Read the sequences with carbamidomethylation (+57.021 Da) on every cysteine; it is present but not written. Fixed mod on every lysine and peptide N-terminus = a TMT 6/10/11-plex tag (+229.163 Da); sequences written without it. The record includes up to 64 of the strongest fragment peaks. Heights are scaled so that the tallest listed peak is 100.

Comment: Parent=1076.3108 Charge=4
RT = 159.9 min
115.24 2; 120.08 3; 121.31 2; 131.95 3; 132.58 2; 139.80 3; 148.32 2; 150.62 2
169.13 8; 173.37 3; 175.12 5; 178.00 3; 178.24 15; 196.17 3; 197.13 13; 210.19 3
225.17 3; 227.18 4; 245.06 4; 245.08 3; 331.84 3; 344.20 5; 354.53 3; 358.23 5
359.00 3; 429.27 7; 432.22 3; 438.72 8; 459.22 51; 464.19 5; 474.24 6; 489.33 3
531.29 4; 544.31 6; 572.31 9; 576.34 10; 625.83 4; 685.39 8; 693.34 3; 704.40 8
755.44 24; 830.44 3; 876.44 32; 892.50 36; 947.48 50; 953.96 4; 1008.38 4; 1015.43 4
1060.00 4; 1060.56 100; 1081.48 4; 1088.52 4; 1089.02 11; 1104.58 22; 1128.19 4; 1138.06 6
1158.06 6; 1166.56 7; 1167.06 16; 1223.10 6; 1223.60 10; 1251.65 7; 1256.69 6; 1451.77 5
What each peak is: 175.12 (y1 +R) | 432.22 (y3 +QE) | 755.44 (y6 +PLL) | 892.50 (y7 +H) | 1104.58 (y9 +PD) | 1251.65 (y10 +F) | 1451.77 (y12 +SL) | 953.96 (y16++) | 1060.00 (y18++ +PD) | 1088.52 (y19++ +G) | 1138.06 (y20++ +V) | 1166.56 (y21++ +G) | 1223.10 (y22++ +L) | 358.23 (b1 +Q) | 429.27 (b2 +A) | 576.34 (b3 +F) | 704.40 (b4 +Q) | 876.44 (b6 +GD) | 947.48 (b7 +A) | 1060.56 (b8 +I) | 1256.69 (b10 +PV) | 1158.06 (y21-NH3++) | 169.13 (PV-CO internal) | 197.13 (PV internal) | 227.18 (LL internal) | 344.20 (PVF internal) | 459.22 (PVFD internal) | 572.31 (PVFDL internal) | 685.39 (PVFDLL internal) | 120.08 (Imm-F) | 1167.06 (y21++ isotope) | 1223.60 (y22++ isotope)
Sequences that fit: {"QAFQGDAIPVFDLLILGVGPDGHTCSLFPDHPLLQER": 0.99}
Mods: only the fixed ones | Calculated mass: 4301.2146 Da | Backbone bonds with an ion: 21 of 36 | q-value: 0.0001 | Organism: Felis catus | Neutral mass: 4301.214 Da | Residues whose order the peaks leave open: G5-D6, P9-V10, F11-I15, P20-D21, G22-C25, S26-L27, P29-D30, P32-L34, Q35-E36

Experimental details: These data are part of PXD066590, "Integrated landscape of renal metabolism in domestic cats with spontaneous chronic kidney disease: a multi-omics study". The analysed material came from Felis catus. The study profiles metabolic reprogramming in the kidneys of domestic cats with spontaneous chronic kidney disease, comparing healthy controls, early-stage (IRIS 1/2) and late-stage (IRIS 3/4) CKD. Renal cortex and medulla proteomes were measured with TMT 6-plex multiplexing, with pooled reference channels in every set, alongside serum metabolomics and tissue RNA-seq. The sample: material: kidney medulla. Digestion protease: trypsin. The mass spectrometer was Orbitrap Fusion Lumos.